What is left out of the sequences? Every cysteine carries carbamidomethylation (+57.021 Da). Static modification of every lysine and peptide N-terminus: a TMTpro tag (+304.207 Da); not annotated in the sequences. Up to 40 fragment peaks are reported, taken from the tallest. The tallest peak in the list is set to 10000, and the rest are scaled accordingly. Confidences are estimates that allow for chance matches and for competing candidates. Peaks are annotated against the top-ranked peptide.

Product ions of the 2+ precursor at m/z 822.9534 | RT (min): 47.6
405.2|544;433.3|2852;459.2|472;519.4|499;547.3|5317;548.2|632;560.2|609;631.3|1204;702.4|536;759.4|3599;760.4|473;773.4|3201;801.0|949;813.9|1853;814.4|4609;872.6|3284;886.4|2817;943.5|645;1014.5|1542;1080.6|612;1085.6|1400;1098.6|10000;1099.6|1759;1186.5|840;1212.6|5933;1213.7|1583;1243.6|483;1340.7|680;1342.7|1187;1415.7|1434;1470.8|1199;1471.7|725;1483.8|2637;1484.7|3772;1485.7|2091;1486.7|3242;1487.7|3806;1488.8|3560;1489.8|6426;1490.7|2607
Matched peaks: 405.2 is a1, 433.3 is b1, 459.2 is y4, 519.4 is a2, 547.3 is b2, 548.2 is b2 M+1, 560.2 is y5, 631.3 is y6, 702.4 is y7, 759.4 is y8, 760.4 is y8 M+1, 773.4 is b4, 813.9 is precursor-H2O++, 872.6 is y9, 886.4 is b5, 943.5 is b6, 1014.5 is b7, 1080.6 is y11-H2O, 1085.6 is b8, 1098.6 is y11, 1099.6 is y11 M+1, 1186.5 is b9, 1212.6 is y12, 1213.7 is y12 M+1, 1243.6 is b10, 1342.7 is b11, 1470.8 is b12, 1471.7 is b12 M+1
Match: QNPEIGAATGVQR
Estimated probability: 99%
Modifications: only the fixed ones
Chemical formula: C63[13C]7H118N20[15N]2O23
Mass error: +0.4 ppm
Matched intensity: 61%
Bond coverage: 11 of 12
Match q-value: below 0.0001
Protein match: Glutathione hydrolase proenzyme (KY5_6696, A0A291QJS0)
Position in protein: 545-557
Precursor neutral mass: 1643.892 Da
Residues whose order the peaks leave open: P3-E4

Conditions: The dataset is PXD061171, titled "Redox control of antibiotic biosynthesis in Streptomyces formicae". Taxonomy: Streptomyces formicae. The sample: material: whole-cell biomass; medium: SFM agar; time: 5 days growth. Digestion: trypsin. Peptides were fragmented with CID and the spectra were recorded on Orbitrap Eclipse. The fragment scans are low resolution (about ±0.5 m/z).